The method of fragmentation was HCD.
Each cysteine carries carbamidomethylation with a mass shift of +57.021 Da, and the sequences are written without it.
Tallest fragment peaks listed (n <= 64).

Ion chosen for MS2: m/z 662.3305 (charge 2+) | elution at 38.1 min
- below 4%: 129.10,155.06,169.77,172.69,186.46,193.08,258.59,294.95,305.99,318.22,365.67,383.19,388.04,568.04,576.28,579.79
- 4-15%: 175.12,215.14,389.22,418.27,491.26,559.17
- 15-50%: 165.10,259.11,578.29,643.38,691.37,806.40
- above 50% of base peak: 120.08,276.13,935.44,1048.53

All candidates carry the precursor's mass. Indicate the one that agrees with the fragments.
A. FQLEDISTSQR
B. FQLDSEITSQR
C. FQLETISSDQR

Option: A; peptide: FQLEDISTSQR. Matched fragment ions of the b and y series: 9 for A, 6 for B and 6 for C.

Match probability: 99%
Fragment assignments: 175.12 [y1]; 491.26 [y4]; 578.29 [y5]; 691.37 [y6]; 806.40 [y7]; 935.44 [y8]; 1048.53 [y9]; 276.13 [b2]; 389.22 [b3]; 579.79 [y10-H2O++]; 259.11 [b2-NH3]; 120.08 [Imm-F]